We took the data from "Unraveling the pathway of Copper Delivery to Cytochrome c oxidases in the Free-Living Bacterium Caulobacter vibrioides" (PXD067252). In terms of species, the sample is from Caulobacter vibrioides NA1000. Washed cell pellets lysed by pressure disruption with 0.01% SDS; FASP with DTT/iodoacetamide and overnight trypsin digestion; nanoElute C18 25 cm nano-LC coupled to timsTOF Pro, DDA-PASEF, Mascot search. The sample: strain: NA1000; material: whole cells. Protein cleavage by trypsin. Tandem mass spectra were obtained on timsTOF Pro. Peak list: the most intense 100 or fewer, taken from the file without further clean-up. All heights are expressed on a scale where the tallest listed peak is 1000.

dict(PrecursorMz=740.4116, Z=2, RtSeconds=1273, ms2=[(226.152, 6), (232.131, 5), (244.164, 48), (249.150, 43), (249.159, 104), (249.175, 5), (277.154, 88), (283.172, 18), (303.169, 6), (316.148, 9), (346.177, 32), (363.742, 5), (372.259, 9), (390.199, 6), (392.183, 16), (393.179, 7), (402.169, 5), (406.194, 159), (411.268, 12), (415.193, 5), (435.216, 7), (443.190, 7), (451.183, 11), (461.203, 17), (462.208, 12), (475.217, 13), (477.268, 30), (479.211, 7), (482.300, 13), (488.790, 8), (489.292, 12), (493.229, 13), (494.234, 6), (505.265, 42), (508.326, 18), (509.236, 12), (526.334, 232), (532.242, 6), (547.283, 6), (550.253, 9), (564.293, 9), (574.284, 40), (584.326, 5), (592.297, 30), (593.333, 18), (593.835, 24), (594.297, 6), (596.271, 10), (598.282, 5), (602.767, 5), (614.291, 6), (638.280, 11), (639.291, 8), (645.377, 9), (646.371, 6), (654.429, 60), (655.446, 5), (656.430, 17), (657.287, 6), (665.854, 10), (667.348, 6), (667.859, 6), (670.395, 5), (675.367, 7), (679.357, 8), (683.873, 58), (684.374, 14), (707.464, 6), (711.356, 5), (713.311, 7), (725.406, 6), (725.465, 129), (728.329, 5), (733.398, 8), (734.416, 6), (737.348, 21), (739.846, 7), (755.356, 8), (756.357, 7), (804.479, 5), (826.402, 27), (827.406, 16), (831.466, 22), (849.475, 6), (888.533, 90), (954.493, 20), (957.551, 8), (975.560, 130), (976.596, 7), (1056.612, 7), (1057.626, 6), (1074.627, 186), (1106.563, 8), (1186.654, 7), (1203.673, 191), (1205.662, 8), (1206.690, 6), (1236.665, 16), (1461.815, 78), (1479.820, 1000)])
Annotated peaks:
244.16 → y2
372.26 → y3
526.33 → y5
654.43 → y6
725.47 → y7
888.53 → y8
975.56 → y9
1074.63 → y10
1203.67 → y11
683.87 → y12^2
277.15 → b2
406.19 → b3
505.27 → b4
592.30 → b5
755.36 → b6
826.40 → b7
954.49 → b8
1236.67 → b11
226.15 → y2-18
411.27 → y4-18
957.55 → y9-18
1056.61 → y10-18
1186.65 → y11-17
593.33 → y11-18^2
574.28 → b5-18
737.35 → b6-18
249.16 → a2
477.27 → a4
1479.82 → p
316.15 → int EVS
392.18 → int YEV
479.21 → int YEVS
593.84 → y11-18^2 iso1
684.37 → y12^2 iso1
756.36 → b6 iso1
827.41 → b7 iso1
Best candidate: LYEVSYAKPGKPK 99%
Modified residues: none; Molecular formula: C70H110N16O19; Calculated monoisotopic mass: 1478.8133 Da; Intensity explained: 82%; Bond coverage: 10 of 12; Protein match: Xaa-pro dipeptidyl-peptidase (CCNA_02237, A0A0H3CBJ5); Location: 406-418